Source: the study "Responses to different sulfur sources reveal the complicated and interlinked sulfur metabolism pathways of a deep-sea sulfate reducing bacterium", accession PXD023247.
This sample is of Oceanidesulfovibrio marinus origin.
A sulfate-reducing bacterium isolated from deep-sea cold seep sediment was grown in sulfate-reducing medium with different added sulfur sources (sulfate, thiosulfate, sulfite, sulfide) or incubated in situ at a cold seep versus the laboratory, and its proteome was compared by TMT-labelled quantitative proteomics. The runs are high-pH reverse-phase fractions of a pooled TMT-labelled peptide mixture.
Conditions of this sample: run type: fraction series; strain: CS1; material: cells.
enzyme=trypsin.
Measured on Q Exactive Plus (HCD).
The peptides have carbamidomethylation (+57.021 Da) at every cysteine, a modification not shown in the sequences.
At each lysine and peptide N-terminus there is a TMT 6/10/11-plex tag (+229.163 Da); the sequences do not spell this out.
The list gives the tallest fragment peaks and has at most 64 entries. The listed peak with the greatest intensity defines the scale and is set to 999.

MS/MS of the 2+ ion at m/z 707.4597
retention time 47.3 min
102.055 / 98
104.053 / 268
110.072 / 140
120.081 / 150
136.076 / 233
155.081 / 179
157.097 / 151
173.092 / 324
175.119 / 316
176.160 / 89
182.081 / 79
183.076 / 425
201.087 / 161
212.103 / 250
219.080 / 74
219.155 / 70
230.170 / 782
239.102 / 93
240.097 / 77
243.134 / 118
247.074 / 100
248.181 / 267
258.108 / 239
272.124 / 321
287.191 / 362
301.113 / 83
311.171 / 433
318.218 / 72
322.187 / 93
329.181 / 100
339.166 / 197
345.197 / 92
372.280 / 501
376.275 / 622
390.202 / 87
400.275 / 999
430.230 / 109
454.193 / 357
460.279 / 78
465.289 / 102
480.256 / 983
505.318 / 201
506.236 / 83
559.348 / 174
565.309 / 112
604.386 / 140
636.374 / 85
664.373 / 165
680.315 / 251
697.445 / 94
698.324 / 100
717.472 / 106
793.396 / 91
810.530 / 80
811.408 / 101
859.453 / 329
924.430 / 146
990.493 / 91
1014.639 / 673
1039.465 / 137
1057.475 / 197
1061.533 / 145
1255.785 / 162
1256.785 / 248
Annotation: {"376.275": "y1", "505.318": "y2", "604.386": "y3", "717.472": "y4", "1014.639": "y7", "287.191": "b1", "400.275": "b2", "697.445": "b5", "810.530": "b6", "372.280": "a2", "102.055": "imm. E", "230.170": "cleaved tag"}
Possible peptides:
1) GIPSLLVEK [0.99]
Formula: C60[13C]8H118N12[15N]2O17
Calculated mass: 1412.9008 Da
Error: +2.8 ppm
Share of listed intensity explained: 33%
Cleavages seen: 6 of 8
Neutral mass: 1412.905 Da
Stretches of unproven order: P3-L5